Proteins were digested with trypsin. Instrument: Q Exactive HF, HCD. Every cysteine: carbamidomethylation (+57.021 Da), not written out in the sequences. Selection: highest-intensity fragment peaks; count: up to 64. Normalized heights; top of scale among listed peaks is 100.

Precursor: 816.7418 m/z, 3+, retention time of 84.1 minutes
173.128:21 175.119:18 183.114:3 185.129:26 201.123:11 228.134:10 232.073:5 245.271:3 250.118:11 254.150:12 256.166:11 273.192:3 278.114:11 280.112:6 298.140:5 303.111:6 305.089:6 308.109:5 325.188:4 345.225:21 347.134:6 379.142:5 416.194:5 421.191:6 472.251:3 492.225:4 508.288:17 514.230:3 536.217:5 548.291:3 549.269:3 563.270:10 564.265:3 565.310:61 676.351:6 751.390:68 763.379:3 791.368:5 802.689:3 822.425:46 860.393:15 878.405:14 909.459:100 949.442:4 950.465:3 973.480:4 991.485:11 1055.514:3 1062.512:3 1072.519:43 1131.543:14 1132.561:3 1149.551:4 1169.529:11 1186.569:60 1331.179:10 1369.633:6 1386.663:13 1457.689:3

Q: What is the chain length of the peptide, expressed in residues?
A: 22 residues in total.

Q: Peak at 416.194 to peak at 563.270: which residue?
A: The difference is 147.076, which corresponds to phenylalanine (F), residue mass 147.068.

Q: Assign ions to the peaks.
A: 175.119 = y1 +R, 345.225 = y3 +GL, 508.288 = y4 +Y, 565.310 = y5 +G, 751.390 = y6 +W, 822.425 = y7 +A, 909.459 = y8 +S, 1072.519 = y9 +Y, 1186.569 = y10 +N, 1386.663 = y12 +SL, 1132.561 = y20²⁺, 185.129 = b2 +LA, 256.166 = b3 +A, 416.194 = b4 +C, 563.270 = b5 +F, 676.351 = b6 +L, 791.368 = b7 +D, 878.405 = b8 +S, 991.485 = b9 +L, 1062.512 = b10 +A, 1149.551 = b11 +S, 548.291 = y5-NH3, 1055.514 = y9-NH3, 1169.529 = y10-NH3, 1369.633 = y12-NH3, 860.393 = b8-H2O, 973.480 = b9-H2O, 1131.543 = b11-H2O, 763.379 = a7, 173.128 = int SL-CO, 183.114 = int SL-H2O, 201.123 = int SL, 228.134 = int LN, 232.073 = int AC, 250.118 = int NY-CO, 278.114 = int NY, 280.112 = int CF-CO, 303.111 = int AAC, 308.109 = int CF, 379.142 = int ACF, 421.191 = int CFL, 492.225 = int ACFL, 536.217 = int CFLD

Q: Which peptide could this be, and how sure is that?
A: LAACFLDSLASLNYSAWGYGLR
Match probability: 0.99

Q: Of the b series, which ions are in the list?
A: b2, b3, b4, b5, b6, b7, b8, b9, b10 and b11.

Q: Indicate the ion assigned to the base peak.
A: m/z: 909.459 | Ion: y8 | Description: the last 8 residues (SAWGYGLR), charge 1+

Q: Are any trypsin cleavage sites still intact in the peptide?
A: The peptide contains none.